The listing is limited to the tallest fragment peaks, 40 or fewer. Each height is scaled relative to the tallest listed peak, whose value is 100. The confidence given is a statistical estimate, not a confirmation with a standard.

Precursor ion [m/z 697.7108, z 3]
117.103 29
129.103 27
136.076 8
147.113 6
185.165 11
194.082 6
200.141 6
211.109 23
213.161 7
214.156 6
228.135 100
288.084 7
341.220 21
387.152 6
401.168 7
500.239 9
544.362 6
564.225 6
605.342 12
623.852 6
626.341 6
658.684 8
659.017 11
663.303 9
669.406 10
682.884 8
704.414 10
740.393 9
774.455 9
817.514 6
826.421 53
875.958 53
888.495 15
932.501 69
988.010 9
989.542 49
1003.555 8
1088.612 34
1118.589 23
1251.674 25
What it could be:
1. VQIVGDDLYVTNTERLQK - 99%
Chemical formula: C91H151N25O31; Monoisotopic mass: 2090.1008 Da; Share of listed intensity explained: 78%; Bonds covered: 12 of 17; From protein: Enolase (eno, A0A1M6C4K1); Order not fixed by the main ion series: V1-Q2, G5-D6, T13-E14, R15-Q17
Peak identities: y1-H2O (129.10); imm. Y (136.08); y1 (147.11); int IV-CO (185.17); a2 (200.14); b2-NH3 (211.11); int IV (213.16); b2 (228.14); int GDD (288.08); b3 (341.22); int VGDD (387.15); int GDDL (401.17); y4 (544.36); y10(2+) (626.34); y11(2+) (682.88); y12(2+) (740.39); y6 (774.46); y14(2+) (826.42); y15(2+) (875.96); y7 (888.50); y16(2+) (932.50); y17-NH3(2+) (988.01); y8 (989.54); y9 (1088.61); y10 (1251.67)

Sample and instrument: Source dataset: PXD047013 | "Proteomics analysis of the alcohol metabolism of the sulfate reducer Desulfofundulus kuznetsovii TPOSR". The sample was sourced from Desulfofundulus sp. TPOSR. Recorded for this sample: strain: TPOSR (DSM 110707); genome: GCF_011393055.1; material: cells; treatment: lactate (20 mM) as electron donor; time: mid-exponential phase. Digested with trypsin. Tandem mass spectra were obtained on Orbitrap Exploris 480 by means of HCD fragmentation.